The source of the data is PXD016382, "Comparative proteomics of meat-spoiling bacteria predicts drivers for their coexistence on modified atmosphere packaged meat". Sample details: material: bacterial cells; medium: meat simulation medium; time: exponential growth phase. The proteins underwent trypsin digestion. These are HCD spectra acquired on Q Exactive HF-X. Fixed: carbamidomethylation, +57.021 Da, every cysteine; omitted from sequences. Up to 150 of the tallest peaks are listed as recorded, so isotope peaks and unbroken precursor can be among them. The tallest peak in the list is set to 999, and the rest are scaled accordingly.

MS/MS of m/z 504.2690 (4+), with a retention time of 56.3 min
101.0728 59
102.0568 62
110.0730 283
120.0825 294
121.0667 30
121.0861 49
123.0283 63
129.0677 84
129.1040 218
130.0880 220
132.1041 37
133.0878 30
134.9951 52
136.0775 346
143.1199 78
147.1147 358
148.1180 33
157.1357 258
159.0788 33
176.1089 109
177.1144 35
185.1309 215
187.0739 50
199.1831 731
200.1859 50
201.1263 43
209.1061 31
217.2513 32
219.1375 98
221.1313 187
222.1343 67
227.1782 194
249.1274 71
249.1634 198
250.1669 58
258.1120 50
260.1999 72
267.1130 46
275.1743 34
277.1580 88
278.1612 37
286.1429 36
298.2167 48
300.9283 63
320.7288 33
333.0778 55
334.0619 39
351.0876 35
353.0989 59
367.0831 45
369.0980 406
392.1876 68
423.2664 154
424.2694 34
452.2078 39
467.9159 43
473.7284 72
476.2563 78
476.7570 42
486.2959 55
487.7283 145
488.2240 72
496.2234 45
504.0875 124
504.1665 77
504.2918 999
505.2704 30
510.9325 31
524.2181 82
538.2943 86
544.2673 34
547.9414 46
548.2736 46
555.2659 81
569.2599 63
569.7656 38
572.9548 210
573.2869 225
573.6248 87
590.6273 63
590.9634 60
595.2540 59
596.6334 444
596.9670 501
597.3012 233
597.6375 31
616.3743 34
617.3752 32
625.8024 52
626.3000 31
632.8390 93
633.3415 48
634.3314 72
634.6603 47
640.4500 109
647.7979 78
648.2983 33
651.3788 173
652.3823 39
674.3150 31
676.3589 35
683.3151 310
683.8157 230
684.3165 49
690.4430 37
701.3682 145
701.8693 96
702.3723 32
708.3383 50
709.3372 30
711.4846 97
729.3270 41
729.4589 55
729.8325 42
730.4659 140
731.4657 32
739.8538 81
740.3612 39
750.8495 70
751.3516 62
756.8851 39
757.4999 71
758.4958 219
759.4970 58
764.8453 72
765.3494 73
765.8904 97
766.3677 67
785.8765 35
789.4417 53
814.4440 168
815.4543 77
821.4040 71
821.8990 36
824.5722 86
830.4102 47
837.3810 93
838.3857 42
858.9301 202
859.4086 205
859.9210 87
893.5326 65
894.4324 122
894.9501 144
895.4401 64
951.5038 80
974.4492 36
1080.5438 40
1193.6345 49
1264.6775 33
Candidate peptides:
1. ILAGEEHALEHYLDYLK, very strong
Molecular formula: C93H140N22O28 | Monoisotopic mass: 2013.0207 Da | Mass error: +13.0 ppm | Bonds covered: 16 of 16 | Protein: Oligopeptidase F (pepF, A0AAW9K0X3) | Residues: 542-558 | Order taken from the database: none
Identified fragments:
int AG-28: 101.0728
E immonium: 102.0568
H immonium: 110.0730
int AG: 129.0677
y1-18: 129.1040
y1-17: 130.0880
Y immonium: 136.0775
y1: 147.1147
y1+i: 148.1180
int LA-28: 157.1357
int GE-28: 159.0788
int LA: 185.1309
int GE: 187.0739
a2: 199.1831
a2+i: 200.1859
int HA: 209.1061
b2: 227.1782
int YL-28: 249.1634
int YL-28+i: 250.1669
int AGE: 258.1120
y2: 260.1999
int EH: 267.1130
int YL: 277.1580
int YL+i: 278.1612
b3: 298.2167
int YLD: 392.1876
y3: 423.2664
y3+i: 424.2694
y11^3: 467.9159
y7^2: 476.2563
y7^2+i: 476.7570
int LDYL: 505.2704
y12^3: 510.9325
y4: 538.2943
y14^3: 572.9548
y14^3+i: 573.2869
y14^3+2i: 573.6248
y15^3: 596.6334
y15^3+i: 596.9670
y15^3+2i: 597.3012
y15^3+3i: 597.6375
y10^2: 632.8390
y10^2+i: 633.3415
y16^3: 634.3314
y16^3+i: 634.6603
y5: 651.3788
y5+i: 652.3823
y11^2: 701.3682
y11^2+i: 701.8693
y11^2+2i: 702.3723
y12-18^2: 756.8851
y12^2: 765.8904
y6: 814.4440
y6+i: 815.4543
y13-18^2: 821.4040
y13-18^2+i: 821.8990
y13^2: 830.4102
y14^2: 858.9301
y7: 951.5038
y8: 1080.5438
y9: 1193.6345
y10: 1264.6775